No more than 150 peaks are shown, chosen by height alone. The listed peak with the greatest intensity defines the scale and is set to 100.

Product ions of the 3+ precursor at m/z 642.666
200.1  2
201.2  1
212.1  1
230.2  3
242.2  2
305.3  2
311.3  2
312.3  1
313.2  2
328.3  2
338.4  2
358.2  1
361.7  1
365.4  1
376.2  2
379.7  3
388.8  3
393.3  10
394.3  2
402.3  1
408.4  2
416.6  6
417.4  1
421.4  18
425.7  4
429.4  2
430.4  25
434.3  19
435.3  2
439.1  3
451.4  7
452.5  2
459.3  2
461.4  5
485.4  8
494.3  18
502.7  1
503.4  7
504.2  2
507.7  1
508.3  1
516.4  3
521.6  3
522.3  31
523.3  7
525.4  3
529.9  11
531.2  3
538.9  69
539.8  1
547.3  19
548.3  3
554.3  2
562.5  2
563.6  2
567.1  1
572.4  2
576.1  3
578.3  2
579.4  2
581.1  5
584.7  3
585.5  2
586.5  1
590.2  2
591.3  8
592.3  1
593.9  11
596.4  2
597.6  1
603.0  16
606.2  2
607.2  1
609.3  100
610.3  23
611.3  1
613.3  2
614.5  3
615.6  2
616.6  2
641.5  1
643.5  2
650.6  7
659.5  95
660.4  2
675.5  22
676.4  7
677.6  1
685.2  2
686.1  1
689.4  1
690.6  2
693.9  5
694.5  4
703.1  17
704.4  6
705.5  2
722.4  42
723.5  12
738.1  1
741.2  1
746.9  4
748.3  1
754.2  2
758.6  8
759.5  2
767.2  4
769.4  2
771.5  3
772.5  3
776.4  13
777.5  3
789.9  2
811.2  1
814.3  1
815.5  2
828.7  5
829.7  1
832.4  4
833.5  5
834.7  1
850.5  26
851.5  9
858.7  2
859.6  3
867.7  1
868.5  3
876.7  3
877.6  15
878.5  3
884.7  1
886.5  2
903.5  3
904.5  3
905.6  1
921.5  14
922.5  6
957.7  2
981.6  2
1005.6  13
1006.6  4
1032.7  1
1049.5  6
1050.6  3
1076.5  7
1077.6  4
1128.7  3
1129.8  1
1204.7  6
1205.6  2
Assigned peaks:
393.3: y2 +W[Dioxidation]R
522.3: y3 +E
609.3: y4 +S
722.4: y5 +L
850.5: y6 +Q
921.5: y7 +A
461.4: y7^2
1049.5: y8 +Q
525.4: y8^2
746.9: y12^2
434.3: b1 +[iTRAQ8plex]-E
547.3: b2 +L
675.5: b3 +Q
776.4: b4 +T
877.6: b5 +T
1005.6: b6 +Q
503.4: b6^2
538.9: b7^2 +A
1204.7: b8 +Q
603.0: b8^2
659.5: b9^2 +L
703.1: b10^2 +S
591.3: y4-H2O
704.4: y5-H2O
832.4: y6-H2O
833.5: y6-NH3
859.6: b5-H2O
494.3: b6-H2O^2
529.9: b7-H2O^2
593.9: b8-H2O^2
758.6: b11-H2O^2 or b4-H2O
394.3: y2 iso1
435.3: b1 iso1
523.3: y3 iso1
548.3: b2 iso1
592.3: y4-H2O iso1
610.3: y4 iso1
676.4: b3 iso1
705.5: y5-H2O iso1
723.5: y5 iso1
777.5: b4 iso1
834.7: y6-NH3 iso1
851.5: y6 iso1
878.5: b5 iso1
922.5: y7 iso1
1006.6: b6 iso1
1050.6: y8 iso1
1205.6: b8 iso1
Possible identities:
1. [iTRAQ8plex]-ELQTTQAQLSEW[Dioxidation]R (0.90)
Modified residues: an iTRAQ 8-plex tag on the N-terminus and dioxidation on W12
Matched intensity: 72%
Backbone bonds with an ion: 11 of 12
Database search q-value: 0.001
Source protein: Myosin heavy chain 14 (Myh14, A0A8I6A9A3)
Position in protein: 1427-1439
Neutral mass: 1924.976 Da

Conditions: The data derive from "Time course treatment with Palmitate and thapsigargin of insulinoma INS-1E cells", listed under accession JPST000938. The origin of the sample is Rattus rattus. Experimental condition: material: INS-1E insulinoma cells; strain: INS-1E. For digestion, trypsin was used. Mass spectrometer: LTQ Orbitrap Velos. Fragmentation method: CID. Fragment tolerance: 0.5 m/z.